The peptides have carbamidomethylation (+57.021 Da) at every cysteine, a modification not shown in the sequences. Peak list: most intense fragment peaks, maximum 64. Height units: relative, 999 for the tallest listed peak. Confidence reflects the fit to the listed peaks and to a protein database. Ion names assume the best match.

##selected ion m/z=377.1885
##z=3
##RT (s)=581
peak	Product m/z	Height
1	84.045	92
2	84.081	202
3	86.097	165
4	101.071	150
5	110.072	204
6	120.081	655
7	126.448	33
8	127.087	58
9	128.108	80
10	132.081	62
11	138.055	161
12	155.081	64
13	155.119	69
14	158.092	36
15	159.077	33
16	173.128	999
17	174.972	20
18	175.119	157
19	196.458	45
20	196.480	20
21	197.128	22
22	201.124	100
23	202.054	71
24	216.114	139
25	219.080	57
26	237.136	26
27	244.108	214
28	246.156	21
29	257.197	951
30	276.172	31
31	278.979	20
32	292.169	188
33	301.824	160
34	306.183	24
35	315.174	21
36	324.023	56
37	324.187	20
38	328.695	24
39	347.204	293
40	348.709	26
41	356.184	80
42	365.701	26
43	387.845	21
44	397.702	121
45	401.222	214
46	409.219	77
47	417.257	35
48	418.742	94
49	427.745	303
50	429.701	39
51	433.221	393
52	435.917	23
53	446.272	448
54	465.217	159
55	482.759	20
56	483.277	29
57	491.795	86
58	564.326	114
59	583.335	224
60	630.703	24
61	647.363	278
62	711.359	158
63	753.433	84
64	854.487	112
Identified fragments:
175.119	y(1) +R
417.257	y(3) +NK
564.326	y(4) +F
711.359	y(5) +M[Oxidation]
356.184	y(5) 2+
429.701	y(6) 2+ +M[Oxidation]
465.217	y(7) 2+ +A
201.124	b(2) +TV
158.092	y(1)-NH3
647.363	y(5)-CH4SO
397.702	y(6)-CH4SO 2+
433.221	y(7)-CH4SO 2+
173.128	a(2)
84.081	immonium K-NH3
120.081	immonium F
Match: TVAM[Oxidation]M[Oxidation]FNKR
Confidence in the match: 99%
Intensity explained: 39% | Bond coverage: 6 of 8 | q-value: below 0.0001 | From protein: Ornithine carbamoyltransferase, mitochondrial (SMACR_02389, A0A8S8ZQK0) | Location: 82-90 | Neutral mass: 1128.544 Da | Residues whose order the peaks leave open: T1-V2, N7-K8

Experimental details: The sample was obtained from Sordaria macrospora. Sample conditions: strain: R19027 (wild type); genotype: wild type; genome: PRJNA391581; material: mycelium; time: 7 days; medium: BMM liquid medium; method: trypsin digestion, pH 8. Enzyme: trypsin.